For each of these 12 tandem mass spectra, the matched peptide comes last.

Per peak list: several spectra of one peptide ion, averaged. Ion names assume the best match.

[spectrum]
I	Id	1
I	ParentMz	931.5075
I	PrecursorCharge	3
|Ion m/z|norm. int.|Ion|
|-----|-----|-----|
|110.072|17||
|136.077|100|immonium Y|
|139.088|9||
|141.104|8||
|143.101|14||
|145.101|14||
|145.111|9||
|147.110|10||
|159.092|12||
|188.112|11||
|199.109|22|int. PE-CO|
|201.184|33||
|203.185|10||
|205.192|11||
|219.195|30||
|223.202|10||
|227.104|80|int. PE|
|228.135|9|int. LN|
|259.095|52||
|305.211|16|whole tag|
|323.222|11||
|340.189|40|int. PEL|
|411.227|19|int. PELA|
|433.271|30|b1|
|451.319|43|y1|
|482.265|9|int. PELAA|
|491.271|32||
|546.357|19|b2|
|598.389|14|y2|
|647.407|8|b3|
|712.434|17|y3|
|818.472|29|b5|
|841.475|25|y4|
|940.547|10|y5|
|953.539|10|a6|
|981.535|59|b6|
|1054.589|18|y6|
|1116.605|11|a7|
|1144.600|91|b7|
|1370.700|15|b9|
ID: [iTRAQ8plex]-QITGNYYPELAALNVENFK[iTRAQ8plex]
Confidence: confident
Other candidates: none close
Formula: C114[13C]14H198N30[15N]2O37
Matched intensity: 71%
Stretches of unproven order: G4-N5, P8-E9, L10-L13

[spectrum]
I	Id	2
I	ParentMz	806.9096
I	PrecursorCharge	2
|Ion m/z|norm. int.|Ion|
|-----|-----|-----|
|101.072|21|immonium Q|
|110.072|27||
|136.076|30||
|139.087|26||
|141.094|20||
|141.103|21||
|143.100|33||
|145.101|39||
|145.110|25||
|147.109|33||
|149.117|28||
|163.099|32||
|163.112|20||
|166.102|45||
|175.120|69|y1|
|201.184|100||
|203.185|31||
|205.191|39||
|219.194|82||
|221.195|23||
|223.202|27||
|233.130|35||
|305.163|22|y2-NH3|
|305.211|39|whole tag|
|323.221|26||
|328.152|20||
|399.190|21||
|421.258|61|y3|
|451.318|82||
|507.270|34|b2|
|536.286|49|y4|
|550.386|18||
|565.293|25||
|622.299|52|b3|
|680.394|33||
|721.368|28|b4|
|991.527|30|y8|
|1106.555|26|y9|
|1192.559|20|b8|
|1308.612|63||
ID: [iTRAQ8plex]-SN[Deamidated]DVIQDDVFR
Confidence: confident
Other candidates: none close
Formula: C62[13C]7H109N18[15N]O25
Matched intensity: 31%
Stretches of unproven order: S1-N2, I5-D7, V9-F10

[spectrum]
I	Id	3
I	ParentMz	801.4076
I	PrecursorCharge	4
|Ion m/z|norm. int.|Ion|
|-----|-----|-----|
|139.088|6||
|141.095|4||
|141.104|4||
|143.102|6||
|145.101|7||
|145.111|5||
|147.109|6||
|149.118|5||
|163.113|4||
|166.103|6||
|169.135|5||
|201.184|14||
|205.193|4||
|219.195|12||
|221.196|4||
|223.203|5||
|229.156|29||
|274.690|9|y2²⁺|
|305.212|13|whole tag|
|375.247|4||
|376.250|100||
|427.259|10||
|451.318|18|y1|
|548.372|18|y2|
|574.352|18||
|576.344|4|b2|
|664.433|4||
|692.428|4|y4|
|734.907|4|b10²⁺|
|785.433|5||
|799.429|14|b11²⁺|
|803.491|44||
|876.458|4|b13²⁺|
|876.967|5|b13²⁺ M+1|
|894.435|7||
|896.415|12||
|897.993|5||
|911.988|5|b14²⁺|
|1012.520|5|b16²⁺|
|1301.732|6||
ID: [iTRAQ8plex]-RDVRPPAGWEEPGASNNSGDNGSPK[iTRAQ8plex]
Confidence: fairly confident
Other candidates: none close
Formula: C121[13C]14H212N42[15N]2O46
Matched intensity: 23%
Stretches of unproven order: R1-D2, V3-E10, P12-G13, S15-N16, N17-N21, G22-S23

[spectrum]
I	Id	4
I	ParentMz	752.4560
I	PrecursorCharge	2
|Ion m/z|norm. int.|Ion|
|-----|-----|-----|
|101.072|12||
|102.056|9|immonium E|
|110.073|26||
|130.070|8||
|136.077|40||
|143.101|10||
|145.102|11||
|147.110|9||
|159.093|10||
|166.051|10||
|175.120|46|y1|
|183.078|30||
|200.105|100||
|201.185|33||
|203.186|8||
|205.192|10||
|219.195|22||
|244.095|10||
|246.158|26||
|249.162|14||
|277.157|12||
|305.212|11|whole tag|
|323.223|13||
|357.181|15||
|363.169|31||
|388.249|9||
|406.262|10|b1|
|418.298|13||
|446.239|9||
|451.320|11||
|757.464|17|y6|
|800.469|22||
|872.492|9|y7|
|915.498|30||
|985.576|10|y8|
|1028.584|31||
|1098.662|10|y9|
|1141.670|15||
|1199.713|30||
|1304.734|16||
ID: [iTRAQ8plex]-TLIDELNLLR
Confidence: confident
Other candidates: none close
Formula: C60[13C]7H118N17[15N]O20
Matched intensity: 16%
Stretches of unproven order: E5-L9

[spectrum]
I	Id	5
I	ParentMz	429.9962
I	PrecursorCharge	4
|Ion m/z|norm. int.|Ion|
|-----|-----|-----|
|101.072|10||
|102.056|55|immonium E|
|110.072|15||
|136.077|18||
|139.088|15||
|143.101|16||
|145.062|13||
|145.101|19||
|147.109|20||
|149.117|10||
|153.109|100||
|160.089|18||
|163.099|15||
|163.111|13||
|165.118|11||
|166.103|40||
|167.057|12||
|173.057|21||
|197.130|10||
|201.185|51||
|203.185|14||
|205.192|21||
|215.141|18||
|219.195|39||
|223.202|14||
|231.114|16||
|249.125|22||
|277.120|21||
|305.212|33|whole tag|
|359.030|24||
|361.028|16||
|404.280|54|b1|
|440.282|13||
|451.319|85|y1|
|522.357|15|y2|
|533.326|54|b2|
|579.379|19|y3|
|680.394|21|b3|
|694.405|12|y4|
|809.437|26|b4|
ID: [iTRAQ8plex]-VEFEITN[Deamidated]GAK[iTRAQ8plex]
Confidence: confident
Other candidates: none close
Formula: C63[13C]14H125N17[15N]2O24
Matched intensity: 37%
Stretches of unproven order: I5-T6

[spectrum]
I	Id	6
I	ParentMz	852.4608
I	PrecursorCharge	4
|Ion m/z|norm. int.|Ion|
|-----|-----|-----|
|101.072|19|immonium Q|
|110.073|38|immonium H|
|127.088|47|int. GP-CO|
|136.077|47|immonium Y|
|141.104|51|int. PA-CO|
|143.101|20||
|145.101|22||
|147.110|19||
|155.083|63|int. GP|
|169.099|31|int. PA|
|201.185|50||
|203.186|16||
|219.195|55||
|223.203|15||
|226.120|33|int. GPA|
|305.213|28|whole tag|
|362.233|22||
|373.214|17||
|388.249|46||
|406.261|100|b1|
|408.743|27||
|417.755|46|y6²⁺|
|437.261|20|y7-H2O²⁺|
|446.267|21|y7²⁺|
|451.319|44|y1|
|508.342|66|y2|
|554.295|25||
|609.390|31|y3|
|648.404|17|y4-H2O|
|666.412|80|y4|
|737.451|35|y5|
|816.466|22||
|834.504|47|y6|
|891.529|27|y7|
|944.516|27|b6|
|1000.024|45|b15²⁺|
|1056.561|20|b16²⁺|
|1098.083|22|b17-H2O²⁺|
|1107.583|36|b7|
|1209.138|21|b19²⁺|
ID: [iTRAQ8plex]-TPNQAQYIANILDHDITFGVGPAGTGK[iTRAQ8plex]
Confidence: confident
Other candidates: none close
Formula: C138[13C]14H240N40[15N]2O46
Matched intensity: 75%
Stretches of unproven order: P2-Q6, I8-D15, T17-G19

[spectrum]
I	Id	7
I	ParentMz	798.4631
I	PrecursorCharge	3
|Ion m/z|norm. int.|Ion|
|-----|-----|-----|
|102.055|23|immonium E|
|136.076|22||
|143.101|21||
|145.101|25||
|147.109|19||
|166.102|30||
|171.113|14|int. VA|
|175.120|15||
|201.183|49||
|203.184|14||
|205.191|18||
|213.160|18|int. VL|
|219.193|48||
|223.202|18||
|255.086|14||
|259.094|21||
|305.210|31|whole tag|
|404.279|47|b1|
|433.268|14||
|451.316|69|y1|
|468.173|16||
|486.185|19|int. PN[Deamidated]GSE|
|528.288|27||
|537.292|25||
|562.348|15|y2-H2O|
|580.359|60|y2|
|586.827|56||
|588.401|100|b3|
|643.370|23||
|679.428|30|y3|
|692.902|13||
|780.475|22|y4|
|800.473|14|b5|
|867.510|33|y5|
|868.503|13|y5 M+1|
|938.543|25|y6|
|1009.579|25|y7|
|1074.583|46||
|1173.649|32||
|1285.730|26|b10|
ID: [iTRAQ8plex]-VIAPN[Deamidated]GSEVLVAASTVEK[iTRAQ8plex]
Confidence: confident
Other candidates: none close
Formula: C92[13C]14H181N25[15N]2O34
Matched intensity: 51%
Stretches of unproven order: I2-A3, P4-N5, G6-L10

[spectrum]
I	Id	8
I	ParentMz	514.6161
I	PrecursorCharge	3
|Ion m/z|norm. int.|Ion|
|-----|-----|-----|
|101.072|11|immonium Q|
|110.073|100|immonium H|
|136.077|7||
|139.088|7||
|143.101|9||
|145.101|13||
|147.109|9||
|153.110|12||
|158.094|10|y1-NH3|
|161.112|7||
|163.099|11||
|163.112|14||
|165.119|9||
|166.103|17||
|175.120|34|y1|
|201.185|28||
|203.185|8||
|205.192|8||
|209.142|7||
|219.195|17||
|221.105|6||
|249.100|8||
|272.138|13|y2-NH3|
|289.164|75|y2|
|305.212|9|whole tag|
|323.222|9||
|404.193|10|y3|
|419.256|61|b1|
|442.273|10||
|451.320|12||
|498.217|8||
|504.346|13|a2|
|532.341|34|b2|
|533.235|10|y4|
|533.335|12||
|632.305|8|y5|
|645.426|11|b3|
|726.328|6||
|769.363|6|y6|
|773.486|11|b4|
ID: [iTRAQ8plex]-NIIQHVEN[Deamidated]NR
Confidence: confident
Other candidates: none close
Formula: C58[13C]7H108N21[15N]O21
Matched intensity: 62%
Stretches of unproven order: none

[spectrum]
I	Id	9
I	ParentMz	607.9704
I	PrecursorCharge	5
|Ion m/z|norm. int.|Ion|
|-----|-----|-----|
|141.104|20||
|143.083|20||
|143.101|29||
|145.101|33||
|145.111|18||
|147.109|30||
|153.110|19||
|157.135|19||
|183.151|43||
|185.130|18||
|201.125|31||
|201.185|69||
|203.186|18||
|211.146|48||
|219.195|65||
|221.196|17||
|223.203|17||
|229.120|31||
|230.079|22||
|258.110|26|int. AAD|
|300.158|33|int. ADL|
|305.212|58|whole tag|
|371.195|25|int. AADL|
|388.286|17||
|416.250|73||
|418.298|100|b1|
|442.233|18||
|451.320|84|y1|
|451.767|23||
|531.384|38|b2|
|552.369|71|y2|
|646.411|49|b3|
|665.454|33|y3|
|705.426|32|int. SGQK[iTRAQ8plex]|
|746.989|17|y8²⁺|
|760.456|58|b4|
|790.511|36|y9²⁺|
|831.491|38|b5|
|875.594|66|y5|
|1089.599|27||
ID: [iTRAQ8plex]-LLDNAAADLAAISGQK[iTRAQ8plex]PLITK[iTRAQ8plex]
Confidence: confident
Other candidates: none close
Formula: C115[13C]21H235N34[15N]3O39
Matched intensity: 51%
Stretches of unproven order: A6-I12, G14-K16, P17-L18

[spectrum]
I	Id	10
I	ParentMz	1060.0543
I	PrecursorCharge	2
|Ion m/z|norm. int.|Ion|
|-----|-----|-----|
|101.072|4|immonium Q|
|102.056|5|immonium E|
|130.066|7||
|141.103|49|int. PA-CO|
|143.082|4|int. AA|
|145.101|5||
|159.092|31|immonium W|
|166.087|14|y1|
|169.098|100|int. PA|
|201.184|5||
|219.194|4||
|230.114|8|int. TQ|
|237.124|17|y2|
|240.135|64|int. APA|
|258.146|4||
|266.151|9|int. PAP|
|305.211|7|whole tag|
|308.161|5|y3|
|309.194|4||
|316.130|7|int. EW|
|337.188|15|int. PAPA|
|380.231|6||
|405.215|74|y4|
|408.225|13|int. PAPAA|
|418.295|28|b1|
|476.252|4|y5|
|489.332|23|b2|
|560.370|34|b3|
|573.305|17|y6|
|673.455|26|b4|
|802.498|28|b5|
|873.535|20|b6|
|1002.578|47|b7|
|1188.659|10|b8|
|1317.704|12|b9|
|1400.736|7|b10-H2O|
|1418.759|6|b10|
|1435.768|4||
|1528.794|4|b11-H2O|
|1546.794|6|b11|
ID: [iTRAQ8plex]-LAAIEAEWETQPAPAAF
Confidence: confident
Other candidates: none close
Formula: C91[13C]7H147N22[15N]O29
Matched intensity: 95%
Stretches of unproven order: none

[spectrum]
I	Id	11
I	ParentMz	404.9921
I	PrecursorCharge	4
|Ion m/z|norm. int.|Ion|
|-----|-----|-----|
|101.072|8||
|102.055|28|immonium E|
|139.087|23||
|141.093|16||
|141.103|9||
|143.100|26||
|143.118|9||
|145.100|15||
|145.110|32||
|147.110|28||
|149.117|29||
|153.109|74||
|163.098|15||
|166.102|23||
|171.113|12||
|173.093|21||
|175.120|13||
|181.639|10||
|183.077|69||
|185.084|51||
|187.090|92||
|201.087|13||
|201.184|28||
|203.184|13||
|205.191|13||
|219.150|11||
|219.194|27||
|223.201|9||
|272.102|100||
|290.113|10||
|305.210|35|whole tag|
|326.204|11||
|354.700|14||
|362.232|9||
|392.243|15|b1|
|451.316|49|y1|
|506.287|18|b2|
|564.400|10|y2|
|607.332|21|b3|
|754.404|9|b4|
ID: [iTRAQ8plex]-SNTFVAELK[iTRAQ8plex]
Confidence: fairly confident
Other candidates: none close
Formula: C59[13C]14H121N17[15N]2O21
Matched intensity: 18%
Stretches of unproven order: V5-E7

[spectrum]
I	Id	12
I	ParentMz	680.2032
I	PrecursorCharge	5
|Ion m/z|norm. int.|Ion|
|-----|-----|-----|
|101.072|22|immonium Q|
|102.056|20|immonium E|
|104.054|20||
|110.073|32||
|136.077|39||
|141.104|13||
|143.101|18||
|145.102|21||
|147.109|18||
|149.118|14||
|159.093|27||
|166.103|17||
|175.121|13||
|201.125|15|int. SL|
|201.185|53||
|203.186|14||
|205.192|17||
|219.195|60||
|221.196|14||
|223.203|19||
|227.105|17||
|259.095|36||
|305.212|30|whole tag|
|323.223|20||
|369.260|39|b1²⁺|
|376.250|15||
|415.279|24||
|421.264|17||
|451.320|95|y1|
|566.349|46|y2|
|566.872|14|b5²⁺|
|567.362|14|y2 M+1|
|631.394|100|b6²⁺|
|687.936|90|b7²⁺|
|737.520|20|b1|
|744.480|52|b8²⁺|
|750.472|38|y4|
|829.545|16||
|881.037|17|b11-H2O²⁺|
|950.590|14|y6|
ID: [iTRAQ8plex]-K[iTRAQ8plex]PLANELLFGSLVDGGQVTVALDK[iTRAQ8plex]
Confidence: fairly confident
Other candidates: none close
Formula: C133[13C]21H258N37[15N]3O44
Matched intensity: 53%
Stretches of unproven order: P2-N5, F9-V18, T19-V20, A21-L22

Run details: The sample was sourced from Escherichia coli. The technique used to fragment the peptides was HCD.